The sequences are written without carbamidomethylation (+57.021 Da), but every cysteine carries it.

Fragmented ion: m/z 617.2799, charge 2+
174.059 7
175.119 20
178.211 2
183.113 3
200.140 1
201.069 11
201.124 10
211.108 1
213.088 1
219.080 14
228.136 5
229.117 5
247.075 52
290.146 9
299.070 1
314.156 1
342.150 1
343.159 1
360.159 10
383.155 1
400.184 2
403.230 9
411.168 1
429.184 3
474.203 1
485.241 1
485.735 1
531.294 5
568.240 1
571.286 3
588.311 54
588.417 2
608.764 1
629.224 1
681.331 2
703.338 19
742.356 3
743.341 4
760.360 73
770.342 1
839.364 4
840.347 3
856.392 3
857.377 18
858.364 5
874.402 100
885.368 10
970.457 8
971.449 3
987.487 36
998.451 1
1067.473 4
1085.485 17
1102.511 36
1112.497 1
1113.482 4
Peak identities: 874.402 y8, 760.360 y7, 588.311 y5, 247.075 b2, 987.487 y9, 1102.511 y10, 175.119 y1, 703.338 y6, 857.377 y8-NH3, 1085.485 y10-NH3, 219.080 a2, 360.159 b3, 201.124 internal DL-CO, 290.146 y2, 403.230 y3, 970.457 y9-NH3, 228.136 internal LN, 229.117 internal DL, 531.294 y4, 856.392 y8-H2O, 571.286 y5-NH3, 400.184 internal DLNG, 343.159 internal DLN, 342.150 b3-H2O, 200.140 internal LN-CO, 629.224 b6-NH3, 485.241 y9-H2O^2, 474.203 b4, 485.735 y9-NH3^2, 608.764 precursor-NH3^2
Proposed peptide: MDLNGDGQIDR, probability 0.99
Monoisotopic mass: 1232.5456 Da; Precursor error: -0.2 ppm; Matched intensity: 86%; Cleavages seen: 10 of 10; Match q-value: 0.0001; From protein: Reticulocalbin-3 (LOC113501104, A0A7E5WB83); Taxon: Trichoplusia ni; Order not fixed by the main ion series: none

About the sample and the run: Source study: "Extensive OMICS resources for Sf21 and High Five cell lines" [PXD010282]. The study's record names Spodoptera frugiperda and Trichoplusia ni. Recorded for this sample: strain: High Five; material: cells; extract: tryptic peptides, high pH reversed-phase prefractionated; method: MaxQuant Andromeda peak list, HCD FTMS. The enzyme used for digestion was trypsin. Where isotope peaks gave a fragment's charge, it was converted to its singly charged m/z.